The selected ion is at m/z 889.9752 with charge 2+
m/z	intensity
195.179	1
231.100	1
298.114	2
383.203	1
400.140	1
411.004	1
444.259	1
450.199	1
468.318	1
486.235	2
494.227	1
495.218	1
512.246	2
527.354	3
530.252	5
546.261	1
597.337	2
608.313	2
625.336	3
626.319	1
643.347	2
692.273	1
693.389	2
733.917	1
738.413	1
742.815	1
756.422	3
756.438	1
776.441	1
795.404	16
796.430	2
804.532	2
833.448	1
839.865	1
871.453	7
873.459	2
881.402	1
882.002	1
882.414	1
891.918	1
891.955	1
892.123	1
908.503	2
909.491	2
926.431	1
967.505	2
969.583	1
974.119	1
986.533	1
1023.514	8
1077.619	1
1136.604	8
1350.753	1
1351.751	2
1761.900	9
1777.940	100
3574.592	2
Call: (cam)-GNSLTLIDLPGHESLR - 35%; none of these - 65%
Fragment matches:
195.179	1	?
231.100	1	?
298.114	2	b(3)-H2O+
383.203	1	?
400.140	1	?
411.004	1	?
444.259	1	?
450.199	1	?
468.318	1	?
486.235	2	?
494.227	1	?
495.218	1	?
512.246	2	b(5)-H2O+
527.354	3	?
530.252	5	b(5)+
546.261	1	?
597.337	2	?
608.313	2	?
625.336	3	b(6)-H2O+
626.319	1	b(6)-NH3+
643.347	2	b(6)+
692.273	1	?
693.389	2	?
733.917	1	?
738.413	1	b(7)-H2O+
742.815	1	?
756.422	3	b(7)+
756.438	1	?
776.441	1	?
795.404	16	y(7)+
796.430	2	?
804.532	2	?
833.448	1	?
839.865	1	?
871.453	7	b(8)+
873.459	2	?
881.402	1	?
882.002	1	?
882.414	1	?
891.918	1	?
891.955	1	?
892.123	1	?
908.503	2	y(8)+
909.491	2	?
926.431	1	?
967.505	2	b(9)-NH3+
969.583	1	?
974.119	1	?
986.533	1	?
1023.514	8	y(9)+
1077.619	1	?
1136.604	8	y(10)+
1350.753	1	y(12)+
1351.751	2	y(12)+ 13C
1761.900	9	?
1777.940	100	?
3574.592	2	?

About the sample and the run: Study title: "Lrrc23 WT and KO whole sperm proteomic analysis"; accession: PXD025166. Sample organism: Mus musculus. Enzyme: trypsin. MS used: timsTOF Pro.